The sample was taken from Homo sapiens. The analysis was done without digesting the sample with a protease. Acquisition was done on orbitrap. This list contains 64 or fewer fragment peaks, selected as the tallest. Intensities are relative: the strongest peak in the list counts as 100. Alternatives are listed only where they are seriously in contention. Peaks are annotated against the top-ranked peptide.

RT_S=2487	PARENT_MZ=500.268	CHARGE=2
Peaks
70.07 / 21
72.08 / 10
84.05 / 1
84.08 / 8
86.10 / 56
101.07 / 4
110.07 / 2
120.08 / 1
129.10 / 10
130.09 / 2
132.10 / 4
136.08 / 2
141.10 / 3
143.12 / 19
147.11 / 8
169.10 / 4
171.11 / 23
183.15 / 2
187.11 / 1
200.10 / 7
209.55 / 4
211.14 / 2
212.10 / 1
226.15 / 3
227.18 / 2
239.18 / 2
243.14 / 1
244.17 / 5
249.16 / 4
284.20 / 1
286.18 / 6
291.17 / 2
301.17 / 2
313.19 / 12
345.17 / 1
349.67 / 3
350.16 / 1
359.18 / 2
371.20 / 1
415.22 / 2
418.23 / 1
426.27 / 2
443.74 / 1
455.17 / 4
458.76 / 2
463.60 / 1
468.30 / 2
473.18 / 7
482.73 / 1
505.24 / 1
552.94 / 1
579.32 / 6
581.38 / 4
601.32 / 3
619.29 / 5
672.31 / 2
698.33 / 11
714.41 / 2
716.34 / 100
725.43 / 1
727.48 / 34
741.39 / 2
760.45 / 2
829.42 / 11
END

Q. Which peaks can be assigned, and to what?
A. Imm-P at 70.07, Imm-V at 72.08, Imm-K-NH3 at 84.08, Imm-L/I at 86.10, y1-H2O at 129.10, y1-NH3 at 130.09, a2 at 143.12, y1 at 147.11, b2 at 171.11, internal IP-CO at 183.15, internal IP at 211.14, internal PN at 212.10, y2-H2O at 226.15, y2 at 244.17, b3 at 284.20, y7-H2O²⁺ at 349.67, y7-NH3²⁺ at 350.16, y8²⁺ at 415.22, internal PNCGT at 473.18, y5 at 505.24, y6 at 619.29, y7-H2O at 698.33, y7 at 716.34, y8 at 829.42

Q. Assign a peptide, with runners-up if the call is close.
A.
* AVIPNCGTPK | almost certain, 99%

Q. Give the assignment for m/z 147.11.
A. Assignment for m/z 147.11: y1, i.e. the last residue (K), charge 1+.